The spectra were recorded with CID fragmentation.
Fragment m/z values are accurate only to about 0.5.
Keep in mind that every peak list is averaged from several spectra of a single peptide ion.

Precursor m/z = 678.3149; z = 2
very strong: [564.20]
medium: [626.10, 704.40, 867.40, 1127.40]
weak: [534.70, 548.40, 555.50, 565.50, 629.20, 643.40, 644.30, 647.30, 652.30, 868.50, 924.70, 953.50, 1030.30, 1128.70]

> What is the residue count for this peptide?
11 residues in total.

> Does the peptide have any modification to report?
None to report.

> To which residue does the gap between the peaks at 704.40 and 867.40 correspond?
For a gap of 163.00, the match is tyrosine (Y), with residue mass 163.06.

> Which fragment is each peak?
704.40 (y6+), 867.40 (y7+), 1127.40 (y9+), 564.20 (y9++), 652.30 (b5+), 555.50 (y9-H2O++), 868.50 (y7+ isotope)

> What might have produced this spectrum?
VEPYYGSQQER (confident)

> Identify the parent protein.
ATP-dependent helicase fft2 (fft2, O74842), residues 626 to 636.